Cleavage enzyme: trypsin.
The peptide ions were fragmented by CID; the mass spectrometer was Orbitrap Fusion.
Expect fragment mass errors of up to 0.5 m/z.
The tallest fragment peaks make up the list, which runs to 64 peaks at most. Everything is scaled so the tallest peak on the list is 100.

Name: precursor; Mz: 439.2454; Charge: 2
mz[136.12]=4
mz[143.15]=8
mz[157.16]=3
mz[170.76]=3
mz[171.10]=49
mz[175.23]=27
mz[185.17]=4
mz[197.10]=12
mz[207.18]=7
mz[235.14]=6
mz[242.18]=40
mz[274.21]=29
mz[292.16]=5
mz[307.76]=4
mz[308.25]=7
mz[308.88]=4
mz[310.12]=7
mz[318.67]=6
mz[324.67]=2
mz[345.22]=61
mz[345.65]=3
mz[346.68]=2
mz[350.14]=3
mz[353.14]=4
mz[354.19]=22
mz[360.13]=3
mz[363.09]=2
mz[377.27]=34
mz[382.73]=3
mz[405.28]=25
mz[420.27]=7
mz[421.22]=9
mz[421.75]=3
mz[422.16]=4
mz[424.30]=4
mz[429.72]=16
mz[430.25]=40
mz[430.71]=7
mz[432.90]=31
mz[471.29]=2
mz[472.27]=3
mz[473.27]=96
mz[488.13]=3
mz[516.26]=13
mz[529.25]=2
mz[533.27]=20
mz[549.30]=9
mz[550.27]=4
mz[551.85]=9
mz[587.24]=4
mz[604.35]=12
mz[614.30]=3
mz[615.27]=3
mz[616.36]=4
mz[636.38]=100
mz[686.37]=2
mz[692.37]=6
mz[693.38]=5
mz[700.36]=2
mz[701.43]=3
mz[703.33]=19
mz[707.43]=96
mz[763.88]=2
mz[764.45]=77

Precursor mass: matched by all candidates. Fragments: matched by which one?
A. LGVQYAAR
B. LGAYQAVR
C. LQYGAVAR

B, namely LGAYQAVR.

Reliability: 0.99
Matched peaks: 636.38 [y5], 707.43 [y6], 473.27 [y4], 764.45 [y7], 345.22 [y3], 171.10 [b2], 242.18 [b3], 430.25 [precursor-H2O^2], 274.21 [y2], 175.23 [y1], 405.28 [b4], 354.19 [y6^2], 533.27 [b5], 703.33 [b7], 516.26 [b5-NH3], 604.35 [b6], 143.15 [a2], 587.24 [b6-NH3], 136.12 [imm Y], 157.16 [y1-H2O], 686.37 [b7-NH3]